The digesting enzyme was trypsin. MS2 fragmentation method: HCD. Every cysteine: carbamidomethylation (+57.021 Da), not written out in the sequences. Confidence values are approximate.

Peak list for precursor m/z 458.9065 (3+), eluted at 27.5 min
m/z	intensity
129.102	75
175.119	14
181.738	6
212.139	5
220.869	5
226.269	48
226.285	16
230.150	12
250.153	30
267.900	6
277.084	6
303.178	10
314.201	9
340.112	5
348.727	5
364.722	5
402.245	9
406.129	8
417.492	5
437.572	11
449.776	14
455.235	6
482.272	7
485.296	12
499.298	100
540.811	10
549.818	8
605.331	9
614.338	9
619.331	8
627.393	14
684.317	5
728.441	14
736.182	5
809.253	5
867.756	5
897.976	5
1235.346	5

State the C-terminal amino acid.
R = arginine.

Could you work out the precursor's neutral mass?
Multiplying (m/z − 1.00728) by 3 gives a neutral mass of 1373.698 Da.

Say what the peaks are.
175.119: y1
303.178: y2
402.245: y3
499.298: y4
250.153: y4²⁺
627.393: y5
314.201: y5²⁺
728.441: y6
364.722: y6²⁺
449.776: y8²⁺
485.296: y9²⁺
549.818: y10²⁺
614.338: y11²⁺
277.084: b2
406.129: b3
482.272: y4-NH3
540.811: y10-H2O²⁺
605.331: y11-H2O²⁺
684.317: b7-CH4SO
437.572: precursor-CH4SO³⁺
212.139: internal TK-H2O
230.150: internal TK

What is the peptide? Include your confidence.
1) M(ox)EEAGLTKPVQR - 99%